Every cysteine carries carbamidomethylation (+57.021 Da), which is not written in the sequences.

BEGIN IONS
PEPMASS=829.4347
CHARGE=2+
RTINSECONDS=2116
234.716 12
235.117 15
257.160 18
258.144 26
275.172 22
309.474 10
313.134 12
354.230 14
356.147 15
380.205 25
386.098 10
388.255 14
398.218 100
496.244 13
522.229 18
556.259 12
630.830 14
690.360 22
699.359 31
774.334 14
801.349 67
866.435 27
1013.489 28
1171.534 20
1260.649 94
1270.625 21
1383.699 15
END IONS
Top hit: LFHPEEISSMVLQK [90%]
Mods: none
Theoretical neutral mass: 1656.8545 Da
Precursor error: +0.2 ppm
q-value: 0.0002
Order not shown by the fragments: L1-F2, P4-I7, S8-V11, Q13-K14
Fragment ions: {"398.218": "b_3+", "1260.649": "y_11+", "699.359": "y_12++", "866.435": "b_7+", "258.144": "y_2-NH3+", "380.205": "b_3-H2O+", "690.360": "y_12-H2O++", "275.172": "y_2+", "257.160": "y_2-H2O+", "235.117": "internal HP", "1383.699": "b_12+", "356.147": "internal PEE", "630.830": "y_11++", "388.255": "y_3+", "556.259": "internal PEEIS"}

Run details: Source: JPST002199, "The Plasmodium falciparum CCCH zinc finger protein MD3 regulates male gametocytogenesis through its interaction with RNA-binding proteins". The protease here was trypsin. Fragmentation by HCD.